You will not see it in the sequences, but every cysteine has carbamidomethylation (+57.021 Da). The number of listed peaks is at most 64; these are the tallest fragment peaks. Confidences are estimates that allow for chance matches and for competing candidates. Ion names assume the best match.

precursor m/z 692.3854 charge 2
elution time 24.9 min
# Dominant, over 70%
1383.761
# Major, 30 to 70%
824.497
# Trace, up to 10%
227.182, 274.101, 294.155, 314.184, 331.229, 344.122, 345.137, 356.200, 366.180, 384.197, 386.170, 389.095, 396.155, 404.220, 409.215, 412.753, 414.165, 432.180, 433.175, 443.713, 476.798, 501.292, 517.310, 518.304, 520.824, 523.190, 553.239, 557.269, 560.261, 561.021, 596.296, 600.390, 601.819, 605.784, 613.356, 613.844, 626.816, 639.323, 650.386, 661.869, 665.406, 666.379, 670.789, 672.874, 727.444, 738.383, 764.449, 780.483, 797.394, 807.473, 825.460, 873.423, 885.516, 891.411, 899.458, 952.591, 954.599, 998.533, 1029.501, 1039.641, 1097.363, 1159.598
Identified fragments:
274.101: b3
345.137: b4
404.220: y4
412.753: y8^2+
414.165: b5-H2O
432.180: b5
476.798: y9^2+
517.310: y5
560.261: b6
613.356: y12^2+
727.444: y7
807.473: y8-NH3
824.497: y8
952.591: y9
1039.641: y10
1383.761: p
Possible sequences:
  SADASKPPLLGTAR [99%]
Mods: none; Elemental formula: C59H102N18O20; Calculated monoisotopic mass: 1382.7518 Da; Precursor error: +3.2 ppm; Intensity explained: 66%; From protein: LytR/AlgR-family transcriptional regulator (CCNA_03131, A0A0H3CCC8); Position in protein: 2-15; Protein's organism: Caulobacter vibrioides

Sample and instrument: The sample was obtained from Caulobacter vibrioides NA1000. Peptides were produced with trypsin as the protease. Source instrument: timsTOF Pro.